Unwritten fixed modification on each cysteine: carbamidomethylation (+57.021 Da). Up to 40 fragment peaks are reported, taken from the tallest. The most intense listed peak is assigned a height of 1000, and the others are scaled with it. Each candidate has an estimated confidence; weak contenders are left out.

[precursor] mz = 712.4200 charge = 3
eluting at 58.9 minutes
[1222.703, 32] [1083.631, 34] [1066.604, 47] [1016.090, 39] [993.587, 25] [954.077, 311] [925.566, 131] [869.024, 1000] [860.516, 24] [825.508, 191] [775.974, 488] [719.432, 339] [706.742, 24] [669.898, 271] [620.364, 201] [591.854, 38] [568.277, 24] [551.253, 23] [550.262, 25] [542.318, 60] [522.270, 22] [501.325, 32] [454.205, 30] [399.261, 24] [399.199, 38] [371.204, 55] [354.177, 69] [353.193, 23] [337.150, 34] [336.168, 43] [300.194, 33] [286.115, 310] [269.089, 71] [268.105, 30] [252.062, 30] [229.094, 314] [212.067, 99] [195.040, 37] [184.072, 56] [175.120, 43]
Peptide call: NNGISVLVVGVGPVLSEGLRR
How sure: secure
Chemical formula: C93H163N29O28; Calculated mass: 2134.2222 Da; Explained intensity: 90%; Precursor neutral mass: 2134.238 Da; Residues the ladder does not order: G12-E17, G18-R20
Peak labels:
| m/z | ion |
|---|---|
| 175.12 | y(1) |
| 212.07 | b(2)-NH3 |
| 229.09 | b(2) |
| 268.11 | b(3)-H2O |
| 269.09 | b(3)-NH3 |
| 286.12 | b(3) |
| 300.19 | ISV internal |
| 371.20 | a(4) |
| 399.20 | b(4) |
| 399.26 | SVLV internal |
| 501.33 | y(4) |
| 542.32 | y(10) 2+ |
| 568.28 | b(6)-NH3 |
| 591.85 | y(11) 2+ |
| 620.36 | y(12) 2+ |
| 669.90 | y(13) 2+ |
| 706.74 | parent-NH3 3+ |
| 719.43 | y(14) 2+ |
| 775.97 | y(15) 2+ |
| 825.51 | y(16) 2+ |
| 860.52 | y(17)-NH3 2+ |
| 869.02 | y(17) 2+ |
| 925.57 | y(18) 2+ |
| 954.08 | y(19) 2+ |
| 1066.60 | y(10)-NH3 |
| 1083.63 | y(10) |
| 1222.70 | y(12)-NH3 |

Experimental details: This sample is of Homo sapiens origin. The proteins underwent trypsin digestion. The technique used to fragment the peptides was HCD.